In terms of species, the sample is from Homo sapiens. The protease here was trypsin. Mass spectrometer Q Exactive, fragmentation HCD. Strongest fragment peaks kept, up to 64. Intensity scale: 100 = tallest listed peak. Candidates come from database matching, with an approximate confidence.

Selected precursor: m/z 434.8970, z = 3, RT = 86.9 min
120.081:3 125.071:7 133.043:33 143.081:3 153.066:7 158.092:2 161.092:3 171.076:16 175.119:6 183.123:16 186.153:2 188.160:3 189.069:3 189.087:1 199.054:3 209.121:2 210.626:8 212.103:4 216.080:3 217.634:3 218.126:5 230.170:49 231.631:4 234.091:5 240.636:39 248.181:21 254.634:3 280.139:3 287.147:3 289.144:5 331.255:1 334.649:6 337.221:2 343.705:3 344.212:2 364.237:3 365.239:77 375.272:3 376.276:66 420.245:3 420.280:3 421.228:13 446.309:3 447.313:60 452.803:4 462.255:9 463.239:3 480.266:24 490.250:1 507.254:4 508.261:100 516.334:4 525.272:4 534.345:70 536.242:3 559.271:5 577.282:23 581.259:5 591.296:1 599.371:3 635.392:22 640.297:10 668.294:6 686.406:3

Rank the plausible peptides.
1) [TMT6plex]-DYC[Carbamidomethyl]TSAK[TMT6plex] (firm, 99%)

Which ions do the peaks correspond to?
508.26 b2
534.35 y3
376.28 y1
447.31 y2
230.17 tag ion
133.04 immonium C(cam)
480.27 a2
635.39 y4
171.08 int. TS-18
640.30 a3
668.29 b3
516.33 y3-18
161.09 int. TS-28
189.09 int. TS
490.25 b2-18